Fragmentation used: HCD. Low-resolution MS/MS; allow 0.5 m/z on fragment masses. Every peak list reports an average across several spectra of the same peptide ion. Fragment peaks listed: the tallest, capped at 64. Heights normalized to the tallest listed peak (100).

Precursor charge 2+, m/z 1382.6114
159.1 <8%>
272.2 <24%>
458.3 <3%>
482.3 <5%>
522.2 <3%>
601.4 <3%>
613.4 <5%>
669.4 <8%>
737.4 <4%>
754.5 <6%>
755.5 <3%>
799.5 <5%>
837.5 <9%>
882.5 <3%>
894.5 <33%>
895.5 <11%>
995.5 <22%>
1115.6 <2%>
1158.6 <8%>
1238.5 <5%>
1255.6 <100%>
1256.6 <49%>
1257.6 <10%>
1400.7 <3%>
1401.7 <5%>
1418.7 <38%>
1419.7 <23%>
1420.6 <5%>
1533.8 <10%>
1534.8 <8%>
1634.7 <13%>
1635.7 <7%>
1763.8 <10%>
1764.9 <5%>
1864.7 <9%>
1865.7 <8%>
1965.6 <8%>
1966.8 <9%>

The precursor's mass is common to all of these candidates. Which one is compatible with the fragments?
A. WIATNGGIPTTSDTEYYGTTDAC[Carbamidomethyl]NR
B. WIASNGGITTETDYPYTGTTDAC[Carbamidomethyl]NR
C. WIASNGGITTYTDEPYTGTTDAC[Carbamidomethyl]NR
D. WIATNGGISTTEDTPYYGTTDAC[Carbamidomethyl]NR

(B)

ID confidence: secure, 99%
Peak annotations:
* 1255.6 = y_11
* 1256.6 = y_11 iso1
* 1418.7 = y_12
* 894.5 = y_8
* 272.2 = a_2 or y_2-NH3
* 1419.7 = y_12 iso1
* 995.5 = y_9
* 1634.7 = y_14
* 895.5 = y_8 iso1
* 1533.8 = y_13
* 1763.8 = y_15
* 837.5 = y_7
* 1864.7 = y_16
* 1534.8 = y_13 iso1
* 1158.6 = y_10
* 1865.7 = y_16 iso1
* 669.4 = b_7-NH3
* 1635.7 = y_14 iso1
* 799.5 = b_8
* 1764.9 = y_15 iso1
* 1401.7 = y_12-NH3
* 1238.5 = y_11-NH3
* 882.5 = b_9-H2O
* 1400.7 = y_12-H2O
* 601.4 = a_6
* 458.3 = b_4